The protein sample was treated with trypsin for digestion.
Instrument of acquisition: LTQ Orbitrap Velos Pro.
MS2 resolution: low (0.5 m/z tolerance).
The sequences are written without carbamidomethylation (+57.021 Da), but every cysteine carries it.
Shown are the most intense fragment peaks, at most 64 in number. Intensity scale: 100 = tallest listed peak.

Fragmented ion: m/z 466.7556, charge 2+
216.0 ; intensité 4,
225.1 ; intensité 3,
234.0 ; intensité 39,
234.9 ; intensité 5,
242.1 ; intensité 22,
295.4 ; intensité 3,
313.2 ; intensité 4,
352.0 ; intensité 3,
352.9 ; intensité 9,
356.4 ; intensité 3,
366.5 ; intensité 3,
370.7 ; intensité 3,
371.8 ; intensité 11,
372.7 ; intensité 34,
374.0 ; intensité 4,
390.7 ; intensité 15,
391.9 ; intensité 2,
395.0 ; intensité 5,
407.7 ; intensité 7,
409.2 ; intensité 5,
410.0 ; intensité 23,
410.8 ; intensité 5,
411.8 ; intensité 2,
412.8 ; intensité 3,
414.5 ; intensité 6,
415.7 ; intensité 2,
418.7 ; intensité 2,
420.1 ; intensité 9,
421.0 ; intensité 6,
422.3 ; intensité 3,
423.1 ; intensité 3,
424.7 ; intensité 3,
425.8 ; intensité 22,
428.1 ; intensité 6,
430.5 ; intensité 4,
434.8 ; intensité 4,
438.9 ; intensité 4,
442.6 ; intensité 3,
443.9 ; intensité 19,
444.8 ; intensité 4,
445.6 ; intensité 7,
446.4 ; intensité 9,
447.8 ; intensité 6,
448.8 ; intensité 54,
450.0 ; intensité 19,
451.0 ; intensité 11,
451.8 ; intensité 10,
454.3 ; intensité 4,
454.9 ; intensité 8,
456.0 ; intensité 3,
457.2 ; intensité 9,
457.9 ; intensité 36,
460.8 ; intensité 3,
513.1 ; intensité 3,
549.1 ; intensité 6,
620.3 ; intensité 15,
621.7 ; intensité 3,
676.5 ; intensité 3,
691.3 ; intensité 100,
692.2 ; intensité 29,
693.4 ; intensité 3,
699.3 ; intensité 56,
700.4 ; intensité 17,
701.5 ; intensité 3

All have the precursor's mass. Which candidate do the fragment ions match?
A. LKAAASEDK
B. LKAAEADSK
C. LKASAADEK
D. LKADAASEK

B
b and y ions matched to peaks: 8 for A, 10 for B, 6 for C and 6 for D.

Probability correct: 99%
Matched peaks: y7 = 691.3, b7 = 699.3, y2 = 234.0, p-H2O(2+) = 457.9, y7 M+1 = 692.2, b2 = 242.1, b7 M+1 = 700.4, y6 = 620.3, y4 = 420.1, y5 = 549.1, b3 = 313.2, y2-H2O = 216.0, b2-NH3 = 225.1